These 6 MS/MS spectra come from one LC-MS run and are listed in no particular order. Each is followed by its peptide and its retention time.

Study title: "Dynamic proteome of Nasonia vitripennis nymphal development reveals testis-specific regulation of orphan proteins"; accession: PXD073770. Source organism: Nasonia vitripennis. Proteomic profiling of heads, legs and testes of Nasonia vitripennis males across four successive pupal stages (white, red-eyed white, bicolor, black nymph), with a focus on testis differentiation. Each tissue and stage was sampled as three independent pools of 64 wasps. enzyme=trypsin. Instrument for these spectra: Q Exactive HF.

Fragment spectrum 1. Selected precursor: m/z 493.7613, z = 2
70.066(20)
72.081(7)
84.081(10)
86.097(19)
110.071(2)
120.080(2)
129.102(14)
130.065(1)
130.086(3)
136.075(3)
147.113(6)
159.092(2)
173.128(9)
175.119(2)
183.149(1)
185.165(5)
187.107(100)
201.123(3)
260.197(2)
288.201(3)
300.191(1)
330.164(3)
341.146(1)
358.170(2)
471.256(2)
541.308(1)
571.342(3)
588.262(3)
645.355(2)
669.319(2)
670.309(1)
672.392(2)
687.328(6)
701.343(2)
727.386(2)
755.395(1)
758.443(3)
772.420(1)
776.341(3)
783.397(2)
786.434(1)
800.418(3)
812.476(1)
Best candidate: DNKTEVIPA [secure]
Ion assignments:
187.107 y2
300.191 y3
358.170 b3
588.262 b5
687.328 b6
800.418 b7
341.146 b3-NH3
669.319 b6-H2O
670.309 b6-NH3
772.420 a7
330.164 internal TEV
70.066 imm(P)
72.081 imm(V)
84.081 imm(K-NH3)
86.097 imm(L/I)
Elution time: 34.9 minutes

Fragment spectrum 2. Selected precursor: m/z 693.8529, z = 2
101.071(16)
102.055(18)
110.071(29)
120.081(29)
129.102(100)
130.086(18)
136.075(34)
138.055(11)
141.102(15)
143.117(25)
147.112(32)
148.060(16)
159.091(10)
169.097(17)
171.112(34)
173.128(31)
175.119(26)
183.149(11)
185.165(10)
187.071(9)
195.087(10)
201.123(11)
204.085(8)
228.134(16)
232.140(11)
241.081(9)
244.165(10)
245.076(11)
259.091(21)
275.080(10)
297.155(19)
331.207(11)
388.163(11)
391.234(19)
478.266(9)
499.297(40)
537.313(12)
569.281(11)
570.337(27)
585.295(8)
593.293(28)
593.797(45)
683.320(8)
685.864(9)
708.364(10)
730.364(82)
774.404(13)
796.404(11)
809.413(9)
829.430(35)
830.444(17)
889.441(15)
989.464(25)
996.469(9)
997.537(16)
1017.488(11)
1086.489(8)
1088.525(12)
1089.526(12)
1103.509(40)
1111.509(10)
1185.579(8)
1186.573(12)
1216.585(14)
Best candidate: AVINC(+57.02)VC(+57.02)APINR [secure]
Ion assignments:
175.119 y1
499.297 y4
570.337 y5
730.364 y6
829.430 y7
989.464 y8
1103.509 y9
1216.585 y10
171.112 b2
1086.489 y9-NH3
143.117 a2
388.163 internal INC(+57.02)
Probably co-isolated: SLPAQDSLQDVGR, 2+, precursor 693.35. Ions: b2 201.123, y2 232.140, y3 331.207, y7 774.404, y8 889.441, y9 1017.488, y10 1088.525, y11 1185.579
Elution time: 46.2 minutes

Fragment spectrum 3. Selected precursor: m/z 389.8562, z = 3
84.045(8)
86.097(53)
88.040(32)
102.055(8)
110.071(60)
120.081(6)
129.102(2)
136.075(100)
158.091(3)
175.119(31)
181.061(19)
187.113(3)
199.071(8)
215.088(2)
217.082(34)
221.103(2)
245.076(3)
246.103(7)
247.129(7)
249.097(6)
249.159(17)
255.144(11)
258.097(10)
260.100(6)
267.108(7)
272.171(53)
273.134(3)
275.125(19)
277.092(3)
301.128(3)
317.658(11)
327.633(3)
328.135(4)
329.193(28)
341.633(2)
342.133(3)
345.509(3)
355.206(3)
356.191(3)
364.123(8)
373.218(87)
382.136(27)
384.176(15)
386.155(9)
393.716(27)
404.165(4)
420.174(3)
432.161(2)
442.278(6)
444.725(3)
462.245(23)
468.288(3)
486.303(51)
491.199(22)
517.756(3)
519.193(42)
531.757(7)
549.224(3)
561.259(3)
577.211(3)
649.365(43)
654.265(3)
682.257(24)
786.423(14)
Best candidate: DEHHYITPR [secure]
Ion assignments:
175.119 y1
272.171 y2
373.218 y3
187.113 y3++
486.303 y4
649.365 y5
786.423 y6
393.716 y6++
462.245 y7++
245.076 b2
382.136 b3
519.193 b4
260.100 b4++
682.257 b5
341.633 b5++
158.091 y1-NH3
255.144 y2-NH3
355.206 y3-H2O
356.191 y3-NH3
468.288 y4-H2O
517.756 y8-H2O++
364.123 b3-H2O
88.040 a1
217.082 a2
491.199 a4
654.265 a5
384.176 prec-NH3+++
247.129 internal HH-CO
249.097 internal EH-H2O
267.108 internal EH
273.134 internal HY-CO
275.125 internal HH
301.128 internal HY
386.155 internal EHH-H2O
404.165 internal EHH
84.045 imm(E-H2O)
86.097 imm(L/I)
102.055 imm(E)
110.071 imm(H)
136.075 imm(Y)
Elution time: 15.5 minutes

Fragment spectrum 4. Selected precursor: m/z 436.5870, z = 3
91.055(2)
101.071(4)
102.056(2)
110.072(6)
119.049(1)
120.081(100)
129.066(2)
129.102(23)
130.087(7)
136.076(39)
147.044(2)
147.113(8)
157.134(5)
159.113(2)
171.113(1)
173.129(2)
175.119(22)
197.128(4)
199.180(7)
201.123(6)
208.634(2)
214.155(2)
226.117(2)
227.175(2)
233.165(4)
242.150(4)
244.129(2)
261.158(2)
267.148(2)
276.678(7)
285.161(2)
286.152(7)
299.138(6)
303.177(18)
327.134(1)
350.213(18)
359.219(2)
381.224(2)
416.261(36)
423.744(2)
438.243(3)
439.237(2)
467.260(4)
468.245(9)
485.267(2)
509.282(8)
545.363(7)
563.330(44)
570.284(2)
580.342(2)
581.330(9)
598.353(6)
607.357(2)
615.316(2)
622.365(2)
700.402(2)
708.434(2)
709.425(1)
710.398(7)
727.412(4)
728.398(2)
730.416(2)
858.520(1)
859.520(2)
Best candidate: QLKDIFFLQR [secure]
Ion assignments:
175.119 y1
303.177 y2
416.261 y3
208.634 y3++
563.330 y4
710.398 y5
242.150 b2
485.267 b4
598.353 b5
286.152 y2-NH3
467.260 b4-H2O
468.245 b4-NH3
580.342 b5-H2O
581.330 b5-NH3
727.412 b6-H2O
728.398 b6-NH3
101.071 a1
214.155 a2
233.165 internal IF-CO
244.129 internal KD
261.158 internal IF
120.081 imm(F)
Elution time: 68.5 minutes

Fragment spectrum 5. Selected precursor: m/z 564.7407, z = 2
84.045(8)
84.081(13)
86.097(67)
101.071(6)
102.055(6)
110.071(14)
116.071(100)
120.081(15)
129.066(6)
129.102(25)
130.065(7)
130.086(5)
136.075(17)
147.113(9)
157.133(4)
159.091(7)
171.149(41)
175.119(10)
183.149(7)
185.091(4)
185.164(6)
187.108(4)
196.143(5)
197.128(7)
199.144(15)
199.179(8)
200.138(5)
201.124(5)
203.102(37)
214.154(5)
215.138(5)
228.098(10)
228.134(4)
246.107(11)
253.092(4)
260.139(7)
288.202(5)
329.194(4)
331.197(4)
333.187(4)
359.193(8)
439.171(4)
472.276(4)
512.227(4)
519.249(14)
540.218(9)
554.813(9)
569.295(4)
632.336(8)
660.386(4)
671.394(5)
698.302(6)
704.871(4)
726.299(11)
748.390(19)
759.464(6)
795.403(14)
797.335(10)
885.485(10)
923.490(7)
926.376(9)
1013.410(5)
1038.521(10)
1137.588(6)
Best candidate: TWDHWAESP [secure]
Ion assignments:
116.071 y1
203.102 y2
540.218 b4
726.299 b5
797.335 b6
926.376 b7
1013.410 b8
185.091 y2-H2O
260.139 a2
512.227 a4
698.302 a5
439.171 internal WDH
84.045 imm(E-H2O)
102.055 imm(E)
110.071 imm(H)
159.091 imm(W)
Probably co-isolated: VVSSAIVDKYIGESAR, 3+, precursor 565.31. Ions: y1 175.119, b2 199.144, y3 333.187, y5 519.249, y6 632.336, y7 795.403, y8 923.490, y9 1038.521, y10 1137.588
Elution time: 55.1 minutes

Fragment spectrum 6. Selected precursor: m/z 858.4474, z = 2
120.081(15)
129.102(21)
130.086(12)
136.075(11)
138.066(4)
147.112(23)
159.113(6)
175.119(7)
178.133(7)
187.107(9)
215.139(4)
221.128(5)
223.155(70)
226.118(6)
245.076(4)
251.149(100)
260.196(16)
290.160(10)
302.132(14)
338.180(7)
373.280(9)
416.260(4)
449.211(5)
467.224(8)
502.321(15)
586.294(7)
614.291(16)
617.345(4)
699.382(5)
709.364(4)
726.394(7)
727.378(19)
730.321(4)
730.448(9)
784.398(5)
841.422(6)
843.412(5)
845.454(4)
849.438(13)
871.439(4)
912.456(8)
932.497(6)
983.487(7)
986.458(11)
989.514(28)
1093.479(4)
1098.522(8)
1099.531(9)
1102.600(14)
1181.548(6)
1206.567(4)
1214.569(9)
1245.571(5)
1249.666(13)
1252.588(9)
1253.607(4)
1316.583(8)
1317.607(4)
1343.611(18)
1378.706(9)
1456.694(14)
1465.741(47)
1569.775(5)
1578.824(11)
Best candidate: HLSEFLGSDLDELIK [secure]
Ion assignments:
147.112 y1
260.196 y2
373.280 y3
502.321 y4
617.345 y5
845.454 y7
932.497 y8
989.514 y9
1102.600 y10
1249.666 y11
1378.706 y12
1465.741 y13
1578.824 y14
251.149 b2
338.180 b3
467.224 b4
614.291 b5
727.378 b6
784.398 b7
986.458 b9
1099.531 b10
1214.569 b11
1343.611 b12
1456.694 b13
1569.775 b14
129.102 y1-H2O
130.086 y1-NH3
449.211 b4-H2O
709.364 b6-H2O
223.155 a2
586.294 a5
699.382 a6
849.438 prec-H2O++
245.076 internal DE
120.081 imm(F)
Elution time: 80.8 minutes